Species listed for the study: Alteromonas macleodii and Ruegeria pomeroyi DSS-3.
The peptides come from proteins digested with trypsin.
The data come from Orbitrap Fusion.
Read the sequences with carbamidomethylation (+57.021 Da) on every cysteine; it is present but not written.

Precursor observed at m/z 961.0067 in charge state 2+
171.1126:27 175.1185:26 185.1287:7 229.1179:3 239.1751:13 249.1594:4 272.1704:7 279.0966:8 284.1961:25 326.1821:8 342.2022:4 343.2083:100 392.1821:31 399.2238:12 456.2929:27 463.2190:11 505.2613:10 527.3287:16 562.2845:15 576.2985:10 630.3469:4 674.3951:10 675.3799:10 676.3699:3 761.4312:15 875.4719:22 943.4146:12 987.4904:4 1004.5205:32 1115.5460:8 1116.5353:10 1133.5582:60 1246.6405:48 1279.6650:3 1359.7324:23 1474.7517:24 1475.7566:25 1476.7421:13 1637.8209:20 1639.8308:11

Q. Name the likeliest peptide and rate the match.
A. VAIYDLLEENSFALPAR - 99%

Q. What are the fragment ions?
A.
175.1185,y1
343.2083,y3
456.2929,y4
527.3287,y5
674.3951,y6
761.4312,y7
875.4719,y8
1004.5205,y9
1133.5582,y10
1246.6405,y11
1359.7324,y12
1474.7517,y13
1637.8209,y14
171.1126,b2
284.1961,b3
562.2845,b5
326.1821,y3-NH3
987.4904,y9-NH3
1115.5460,y10-H2O
1116.5353,y10-NH3
185.1287,internal AI
229.1179,internal DL
279.0966,internal YD
342.2022,internal DLL
392.1821,internal IYD
463.2190,internal AIYD
505.2613,internal IYDL
1475.7566,y13 13C

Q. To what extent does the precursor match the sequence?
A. Calculated m/z: 961.0069; error: -0.2 ppm.

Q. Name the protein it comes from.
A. UPF0262 protein SPOA0072 (SPOA0072, Q5LLF5, Ruegeria pomeroyi), residues 29 to 45.

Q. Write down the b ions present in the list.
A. b2, b3 and b5.